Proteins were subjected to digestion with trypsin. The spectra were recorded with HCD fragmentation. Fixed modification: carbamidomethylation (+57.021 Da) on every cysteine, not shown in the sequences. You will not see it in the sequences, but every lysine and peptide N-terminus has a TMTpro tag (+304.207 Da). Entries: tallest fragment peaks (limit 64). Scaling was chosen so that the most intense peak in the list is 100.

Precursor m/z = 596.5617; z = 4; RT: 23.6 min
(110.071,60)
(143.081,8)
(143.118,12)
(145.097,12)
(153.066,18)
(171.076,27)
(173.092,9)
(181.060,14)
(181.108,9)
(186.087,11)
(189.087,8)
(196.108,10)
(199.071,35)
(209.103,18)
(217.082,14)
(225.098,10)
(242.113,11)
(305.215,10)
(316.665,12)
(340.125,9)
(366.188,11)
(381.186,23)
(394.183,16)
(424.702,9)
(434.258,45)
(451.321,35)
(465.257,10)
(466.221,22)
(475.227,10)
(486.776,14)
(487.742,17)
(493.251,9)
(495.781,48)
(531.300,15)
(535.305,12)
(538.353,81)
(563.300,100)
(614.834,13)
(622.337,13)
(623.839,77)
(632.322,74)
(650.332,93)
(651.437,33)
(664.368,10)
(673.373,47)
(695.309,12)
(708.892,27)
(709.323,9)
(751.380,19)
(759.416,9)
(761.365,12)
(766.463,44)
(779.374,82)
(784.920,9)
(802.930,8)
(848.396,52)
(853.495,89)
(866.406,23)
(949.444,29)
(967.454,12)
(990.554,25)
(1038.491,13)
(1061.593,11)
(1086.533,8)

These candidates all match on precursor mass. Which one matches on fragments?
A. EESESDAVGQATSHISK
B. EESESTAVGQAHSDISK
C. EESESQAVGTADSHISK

The answer is EESESTAVGQAHSDISK, option B. Looking at matched b and y ions, we get 10 for A, 21 for B and 14 for C.

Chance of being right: 99%
Labelled peaks: 451.321 is y1 | 538.353 is y2 | 651.437 is y3 | 766.463 is y4 | 853.495 is y5 | 990.554 is y6 | 495.781 is y6^2 | 1061.593 is y7 | 531.300 is y7^2 | 623.839 is y9^2 | 673.373 is y10^2 | 708.892 is y11^2 | 759.416 is y12^2 | 802.930 is y13^2 | 434.258 is b1 | 563.300 is b2 | 650.332 is b3 | 779.374 is b4 | 866.406 is b5 | 967.454 is b6 | 1038.491 is b7 | 486.776 is y6-18^2 | 614.834 is y9-18^2 | 664.368 is y10-18^2 | 632.322 is b3-18 | 761.365 is b4-18 | 848.396 is b5-18 | 949.444 is b6-18 | 535.305 is a2 | 622.337 is a3 | 751.380 is a4 | 145.097 is int(TA-28) | 171.076 is int(ST-18) | 173.092 is int(TA) | 181.108 is int(AH-28) | 186.087 is int(GQ) | 189.087 is int(ST) | 199.071 is int(ES-18) | 209.103 is int(AH) | 217.082 is int(ES) | 225.098 is int(HS) | 340.125 is int(HSD) | 394.183 is int(GQAH) | 110.071 is imm H | 305.215 is intact tag